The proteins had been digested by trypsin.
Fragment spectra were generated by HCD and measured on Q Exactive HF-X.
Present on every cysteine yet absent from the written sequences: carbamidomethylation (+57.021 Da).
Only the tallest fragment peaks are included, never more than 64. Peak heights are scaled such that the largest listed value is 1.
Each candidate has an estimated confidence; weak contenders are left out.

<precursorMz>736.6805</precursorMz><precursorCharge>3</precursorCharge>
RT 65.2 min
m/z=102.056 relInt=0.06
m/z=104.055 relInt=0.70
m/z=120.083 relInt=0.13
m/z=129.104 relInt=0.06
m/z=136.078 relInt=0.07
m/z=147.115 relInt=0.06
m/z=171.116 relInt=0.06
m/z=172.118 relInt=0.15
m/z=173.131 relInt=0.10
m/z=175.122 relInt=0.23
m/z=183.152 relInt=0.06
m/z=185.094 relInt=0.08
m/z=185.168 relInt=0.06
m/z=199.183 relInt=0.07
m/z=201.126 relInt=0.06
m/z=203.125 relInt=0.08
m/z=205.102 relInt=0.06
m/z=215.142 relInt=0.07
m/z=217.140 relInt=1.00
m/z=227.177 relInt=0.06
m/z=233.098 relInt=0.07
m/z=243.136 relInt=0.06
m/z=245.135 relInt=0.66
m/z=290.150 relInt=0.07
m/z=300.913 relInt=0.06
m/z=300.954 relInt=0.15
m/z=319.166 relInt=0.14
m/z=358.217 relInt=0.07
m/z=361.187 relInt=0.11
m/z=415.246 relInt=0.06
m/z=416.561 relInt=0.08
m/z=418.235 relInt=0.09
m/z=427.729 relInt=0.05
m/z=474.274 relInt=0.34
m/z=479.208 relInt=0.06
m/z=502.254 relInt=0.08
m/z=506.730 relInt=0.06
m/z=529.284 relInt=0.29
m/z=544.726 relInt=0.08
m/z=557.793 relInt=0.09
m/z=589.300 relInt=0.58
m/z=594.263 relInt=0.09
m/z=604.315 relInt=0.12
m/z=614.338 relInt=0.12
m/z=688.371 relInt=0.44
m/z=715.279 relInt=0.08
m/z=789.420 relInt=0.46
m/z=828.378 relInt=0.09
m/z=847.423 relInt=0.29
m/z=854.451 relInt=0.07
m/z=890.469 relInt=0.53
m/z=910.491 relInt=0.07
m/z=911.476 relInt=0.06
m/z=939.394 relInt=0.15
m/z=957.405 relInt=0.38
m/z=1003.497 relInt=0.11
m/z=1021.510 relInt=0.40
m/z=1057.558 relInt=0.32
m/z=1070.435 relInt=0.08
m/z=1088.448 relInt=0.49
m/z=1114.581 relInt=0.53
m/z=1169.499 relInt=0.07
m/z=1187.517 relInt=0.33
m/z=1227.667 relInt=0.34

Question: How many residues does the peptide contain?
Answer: 19 residues long.

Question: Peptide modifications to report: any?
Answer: No reportable modification.

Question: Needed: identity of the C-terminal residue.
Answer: The residue is arginine (R).

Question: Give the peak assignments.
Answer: y1 at 175.122, y2 at 290.150, y3 at 361.187, y4 at 474.274, y5 at 589.300, y6 at 688.371, y7 at 789.420, y8 at 890.469, y9 at 1021.510, b6 at 715.279, b8 at 957.405, b8^2+ at 479.208, b9 at 1088.448, b9^2+ at 544.726, b10 at 1187.517, b10^2+ at 594.263, y9-H2O at 1003.497, y9-H2O^2+ at 502.254, b8-H2O at 939.394, b9-H2O at 1070.435, b10-H2O at 1169.499, a1 at 102.056, internal TV-CO at 173.131, internal TV at 201.126, internal MT-CO at 205.102, internal EL-CO at 215.142, internal MT at 233.098, internal EL at 243.136, immonium M at 104.055, immonium F at 120.083

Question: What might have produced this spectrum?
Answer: EDGFHELEMVMTTVDLADR
Match probability: 99%

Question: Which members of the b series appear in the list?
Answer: b6, b8, b9 and b10.

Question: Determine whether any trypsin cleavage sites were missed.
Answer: Missed cleavages: none.